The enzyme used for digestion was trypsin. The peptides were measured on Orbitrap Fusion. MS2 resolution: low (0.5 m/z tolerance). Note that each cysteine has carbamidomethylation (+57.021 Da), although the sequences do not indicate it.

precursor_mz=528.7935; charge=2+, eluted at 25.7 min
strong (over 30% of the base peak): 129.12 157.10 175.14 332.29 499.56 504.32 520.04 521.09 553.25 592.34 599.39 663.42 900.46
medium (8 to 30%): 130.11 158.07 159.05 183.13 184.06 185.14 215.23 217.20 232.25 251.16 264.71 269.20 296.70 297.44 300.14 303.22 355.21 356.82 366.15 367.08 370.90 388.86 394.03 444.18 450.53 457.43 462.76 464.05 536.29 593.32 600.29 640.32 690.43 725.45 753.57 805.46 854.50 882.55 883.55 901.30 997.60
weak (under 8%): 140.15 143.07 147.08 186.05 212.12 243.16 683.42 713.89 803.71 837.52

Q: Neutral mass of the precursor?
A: 1055.572 Da, found by subtracting 1.00728 from the m/z and multiplying the difference by 2.

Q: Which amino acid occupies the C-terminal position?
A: Arginine, R.

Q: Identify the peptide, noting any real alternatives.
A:
1) RPLADSLER (99%)

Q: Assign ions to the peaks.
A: a1 at 129.12, y1-H2O at 157.10, y1 at 175.14, y4 at 504.32, p-H2O++ at 520.04, b5-NH3 at 536.29, b5 at 553.25, b6 at 640.32, y6 at 690.43, a7 at 725.45, b7 at 753.57, a8 at 854.50, b8 at 882.55, y8 at 900.46, y8 13C at 901.30

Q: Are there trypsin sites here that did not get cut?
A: None present.